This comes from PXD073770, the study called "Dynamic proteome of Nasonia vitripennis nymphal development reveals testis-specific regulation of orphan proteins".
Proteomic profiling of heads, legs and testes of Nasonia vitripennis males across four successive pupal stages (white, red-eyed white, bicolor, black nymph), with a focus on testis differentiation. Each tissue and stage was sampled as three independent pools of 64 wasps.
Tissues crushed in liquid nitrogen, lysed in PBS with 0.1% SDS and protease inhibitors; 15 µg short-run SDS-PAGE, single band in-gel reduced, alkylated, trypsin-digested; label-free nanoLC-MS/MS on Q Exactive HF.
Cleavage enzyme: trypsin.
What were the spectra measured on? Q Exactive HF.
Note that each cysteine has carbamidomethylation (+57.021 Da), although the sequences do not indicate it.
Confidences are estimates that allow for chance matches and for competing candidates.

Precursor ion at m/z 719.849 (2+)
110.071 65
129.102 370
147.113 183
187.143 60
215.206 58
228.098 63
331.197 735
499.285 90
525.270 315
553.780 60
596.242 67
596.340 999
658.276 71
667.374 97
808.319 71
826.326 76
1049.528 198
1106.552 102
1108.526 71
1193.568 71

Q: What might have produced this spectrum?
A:
  GSTSGPGNNAPPAPSK, probability 0.99

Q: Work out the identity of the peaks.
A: 147.113 y1, 331.197 y3, 499.285 y5, 596.340 y6, 667.374 y7, 1049.528 y11, 525.270 y11²⁺, 1106.552 y12, 553.780 y12²⁺, 658.276 b8, 129.102 y1-H2O, 228.098 b3-H2O, 826.326 b10-NH3

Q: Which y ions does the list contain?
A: y1, y3, y5, y6, y7, y11 and y12.